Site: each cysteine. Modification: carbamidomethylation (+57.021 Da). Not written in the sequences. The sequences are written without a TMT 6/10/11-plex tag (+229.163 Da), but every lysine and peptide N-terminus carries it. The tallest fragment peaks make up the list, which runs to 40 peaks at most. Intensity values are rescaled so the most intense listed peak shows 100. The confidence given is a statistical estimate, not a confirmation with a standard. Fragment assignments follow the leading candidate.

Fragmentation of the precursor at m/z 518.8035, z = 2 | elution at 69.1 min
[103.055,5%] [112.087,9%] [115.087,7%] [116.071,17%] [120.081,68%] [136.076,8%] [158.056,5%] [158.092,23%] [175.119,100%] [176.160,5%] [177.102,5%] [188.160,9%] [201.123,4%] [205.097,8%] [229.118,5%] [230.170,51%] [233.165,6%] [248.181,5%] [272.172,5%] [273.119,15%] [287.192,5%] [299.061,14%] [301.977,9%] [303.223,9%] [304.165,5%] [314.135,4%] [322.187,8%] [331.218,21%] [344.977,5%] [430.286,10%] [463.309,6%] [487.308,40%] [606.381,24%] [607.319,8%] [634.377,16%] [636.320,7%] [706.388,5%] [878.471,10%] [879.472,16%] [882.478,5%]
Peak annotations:
- y1 +R, 175.119
- y5, 607.319
- y5++, 304.165
- y6 +V, 706.388
- b1 +T, 331.218
- b2 +V, 430.286
- b3 +G, 487.308
- b4 +F, 634.377
- y1-NH3, 158.092
- y2-NH3, 273.119
- a1, 303.223
- a4, 606.381
- internal-GF-CO, 177.102
- internal-ID-CO, 201.123
- internal-GF, 205.097
- internal-ID, 229.118
- Imm-R-NH3, 112.087
- Imm-F, 120.081
- whole tag, 230.170
Possible identities:
* TVGFIDR	98%
Chemical formula: C44[13C]4H78N11[15N]O13
Calculated monoisotopic mass: 1035.5916 Da
Mass error: +0.8 ppm
Cleavages seen: 5 of 6
Protein match: U3 small nucleolar RNA-associated protein 18 homolog (wcd, Q9V7P1)
Position in protein: 172-178
Measured neutral mass: 1035.592 Da
Order taken from the database: I5-D6

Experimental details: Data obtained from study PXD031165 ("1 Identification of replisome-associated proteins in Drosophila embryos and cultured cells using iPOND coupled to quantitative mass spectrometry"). Organism(s): Drosophila melanogaster. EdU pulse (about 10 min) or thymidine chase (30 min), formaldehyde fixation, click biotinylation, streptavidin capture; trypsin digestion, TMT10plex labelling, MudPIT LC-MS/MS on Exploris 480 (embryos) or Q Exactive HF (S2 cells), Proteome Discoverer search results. Recorded for this sample: material: whole embryos; time: 3-5 h after egg laying (post-MZT); extract: iPOND streptavidin pull-down of EdU-labelled nascent chromatin; multiplexed conditions: EdU pulse and thymidine chase replicates. The sample was digested using trypsin. Peptides were fragmented with HCD.